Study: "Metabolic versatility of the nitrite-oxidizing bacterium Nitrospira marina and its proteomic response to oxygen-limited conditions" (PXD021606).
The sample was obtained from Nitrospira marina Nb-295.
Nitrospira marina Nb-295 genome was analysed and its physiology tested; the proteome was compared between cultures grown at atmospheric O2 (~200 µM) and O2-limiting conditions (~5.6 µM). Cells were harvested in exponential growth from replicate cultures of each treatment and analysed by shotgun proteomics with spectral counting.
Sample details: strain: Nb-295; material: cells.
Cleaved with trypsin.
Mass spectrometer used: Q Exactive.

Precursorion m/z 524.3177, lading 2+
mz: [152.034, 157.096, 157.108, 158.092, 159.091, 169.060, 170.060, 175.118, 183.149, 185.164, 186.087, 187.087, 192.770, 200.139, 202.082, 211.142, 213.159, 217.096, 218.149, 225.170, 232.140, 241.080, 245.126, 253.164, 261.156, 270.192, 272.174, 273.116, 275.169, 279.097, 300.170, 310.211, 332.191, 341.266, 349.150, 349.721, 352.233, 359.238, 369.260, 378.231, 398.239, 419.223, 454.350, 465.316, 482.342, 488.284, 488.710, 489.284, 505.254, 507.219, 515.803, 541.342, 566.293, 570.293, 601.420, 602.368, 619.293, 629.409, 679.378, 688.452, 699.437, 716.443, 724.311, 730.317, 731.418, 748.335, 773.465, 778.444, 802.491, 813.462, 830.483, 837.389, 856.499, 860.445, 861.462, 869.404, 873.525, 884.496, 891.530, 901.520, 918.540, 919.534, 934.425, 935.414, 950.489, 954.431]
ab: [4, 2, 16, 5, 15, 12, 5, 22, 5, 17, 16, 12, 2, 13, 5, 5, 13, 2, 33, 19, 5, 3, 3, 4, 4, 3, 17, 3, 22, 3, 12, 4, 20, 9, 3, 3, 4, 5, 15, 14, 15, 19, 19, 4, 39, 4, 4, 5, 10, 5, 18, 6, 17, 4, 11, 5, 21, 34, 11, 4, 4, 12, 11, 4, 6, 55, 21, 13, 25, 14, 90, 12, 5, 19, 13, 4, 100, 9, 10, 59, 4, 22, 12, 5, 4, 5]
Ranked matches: {"RIVIFSGGAK": "99%"}
Formula: C48H82N14O12; Theoretical neutral mass: 1046.6237 Da; Precursor mass error: -2.7 ppm; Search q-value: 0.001
Peak annotations:
873.525,y9-H2O
830.483,b8
901.520,b9
482.342,b4
629.409,b5
218.149,y2
802.491,a8
275.169,y3
773.465,b7
332.191,y4
454.350,a4
419.223,y5
515.803,precursor-NH3²⁺
566.293,y6
185.164,int IV-CO
186.087,int GGA
369.260,b3
813.462,b8-NH3
378.231,b7-H2O²⁺
200.139,y2-H2O
213.159,int IV
778.444,y8
716.443,b6
679.378,y7
601.420,a5
891.530,y9
341.266,a3
884.496,b9-NH3
202.082,int SGG
253.164,b2-NH3
352.233,b3-NH3
465.316,b4-NH3
688.452,a6
349.150,int FSGG
349.721,b6-H2O²⁺
270.192,b2
273.116,int SGGA